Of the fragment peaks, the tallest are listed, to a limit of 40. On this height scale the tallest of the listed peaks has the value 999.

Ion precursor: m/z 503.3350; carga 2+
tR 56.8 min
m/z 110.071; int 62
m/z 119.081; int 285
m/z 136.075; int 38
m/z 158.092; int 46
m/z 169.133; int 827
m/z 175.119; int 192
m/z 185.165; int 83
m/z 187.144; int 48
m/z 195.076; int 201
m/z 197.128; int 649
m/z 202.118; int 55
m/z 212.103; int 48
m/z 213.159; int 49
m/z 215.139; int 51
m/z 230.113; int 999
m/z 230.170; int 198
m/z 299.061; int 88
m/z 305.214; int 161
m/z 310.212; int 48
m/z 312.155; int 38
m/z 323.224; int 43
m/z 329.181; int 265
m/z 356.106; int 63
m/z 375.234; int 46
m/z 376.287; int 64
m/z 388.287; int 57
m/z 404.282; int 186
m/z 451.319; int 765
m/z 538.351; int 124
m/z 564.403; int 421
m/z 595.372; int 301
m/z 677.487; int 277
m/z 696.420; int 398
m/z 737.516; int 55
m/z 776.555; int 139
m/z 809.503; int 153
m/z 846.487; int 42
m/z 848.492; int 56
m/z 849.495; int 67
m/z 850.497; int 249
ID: AGSLILK[TMTpro]
Match probability: 0.90
Modifications: a TMTpro tag on K7 | Formula: C40[13C]7H85N9[15N]2O12 | Monoisotopic mass: 1004.6555 Da | Precursor error: -0.0 ppm | Intensity explained: 24% | Bond coverage: 3 of 6 | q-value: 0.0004 | Protein: Calmodulin-regulated spectrin-associated protein 2 (Camsap2, Q8C1B1) | Position in protein: 84-90 | Protein's organism: Mus musculus | Observed mass: 1004.655 Da | Order not fixed by the main ion series: A1-L4
Assignments:
| m/z | ion |
|---|---|
| 451.32 | y1 |
| 564.40 | y2 |
| 677.49 | y3 |
| 329.18 | b4 |
| 305.21 | whole tag |

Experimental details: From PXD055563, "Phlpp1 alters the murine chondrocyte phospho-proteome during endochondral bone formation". Organism of origin: Mus musculus. The proteins underwent trypsin digestion. Data acquired on Orbitrap Fusion Lumos.